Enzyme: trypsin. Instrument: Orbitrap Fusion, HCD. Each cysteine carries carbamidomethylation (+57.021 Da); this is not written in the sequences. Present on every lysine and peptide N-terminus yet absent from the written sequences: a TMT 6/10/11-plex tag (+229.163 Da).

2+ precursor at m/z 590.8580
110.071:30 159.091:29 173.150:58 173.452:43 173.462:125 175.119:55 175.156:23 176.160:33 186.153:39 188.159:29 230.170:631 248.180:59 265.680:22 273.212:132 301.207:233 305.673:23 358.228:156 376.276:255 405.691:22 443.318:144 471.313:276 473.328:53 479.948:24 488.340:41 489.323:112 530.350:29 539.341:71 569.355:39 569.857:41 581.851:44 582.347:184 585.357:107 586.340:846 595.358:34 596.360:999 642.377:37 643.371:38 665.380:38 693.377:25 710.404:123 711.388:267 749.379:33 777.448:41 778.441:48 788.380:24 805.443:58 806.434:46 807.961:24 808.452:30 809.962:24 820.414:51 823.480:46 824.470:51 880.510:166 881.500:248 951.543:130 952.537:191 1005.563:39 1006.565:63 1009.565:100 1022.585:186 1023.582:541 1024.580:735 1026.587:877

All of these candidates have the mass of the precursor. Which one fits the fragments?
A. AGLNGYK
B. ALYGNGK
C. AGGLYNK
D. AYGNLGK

AGLNGYK, candidate A. Matched ions (b and y): 12 for A, 4 for B, 6 for C and 4 for D.

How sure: confident
Explained peaks: whole tag at 230.17, a1 at 273.21, b1 at 301.21, b2 at 358.23, y1 at 376.28, a3 at 443.32, b3 at 471.31, y2 at 539.34, prec-H2O^2 at 581.85, prec-NH3^2 at 582.35, b4 at 585.36, y3 at 596.36, b5 at 642.38, y4-NH3 at 693.38, y4 at 710.40, a6 at 777.45, b6 at 805.44, y5 at 823.48, y6 at 880.51